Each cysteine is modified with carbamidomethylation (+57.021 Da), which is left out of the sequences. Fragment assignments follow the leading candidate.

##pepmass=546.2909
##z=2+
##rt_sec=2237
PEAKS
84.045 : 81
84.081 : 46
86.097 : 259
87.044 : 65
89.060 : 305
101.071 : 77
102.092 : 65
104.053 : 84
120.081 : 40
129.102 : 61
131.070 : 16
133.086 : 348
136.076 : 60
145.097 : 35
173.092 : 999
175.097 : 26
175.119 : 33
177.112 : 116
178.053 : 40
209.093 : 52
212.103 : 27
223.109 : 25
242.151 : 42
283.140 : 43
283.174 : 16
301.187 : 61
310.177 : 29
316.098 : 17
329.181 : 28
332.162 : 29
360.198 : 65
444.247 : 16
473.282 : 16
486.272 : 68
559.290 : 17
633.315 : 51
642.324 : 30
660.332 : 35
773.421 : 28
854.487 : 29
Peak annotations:
* 173.092 = b(2)
* 329.181 = b(4)
* 283.140 = y(3)-H2O
* 212.103 = b(3)-H2O
* 559.290 = b(6)-H2O
* 660.332 = b(7)-H2O
* 773.421 = b(8)-H2O
* 145.097 = a(2)
* 301.187 = a(4)
* 242.151 = internal-LQ
* 444.247 = internal-TTLQ
* 84.045 = Q-NH3 immonium
* 86.097 = L/I immonium
* 101.071 = Q immonium
* 120.081 = F immonium
Likeliest peptide: ATGVFTTLQPG [60%]
Measured neutral mass: 1090.567 Da

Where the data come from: Organism of origin: Homo sapiens. The enzyme used for digestion was trypsin. MS2 fragmentation method: HCD.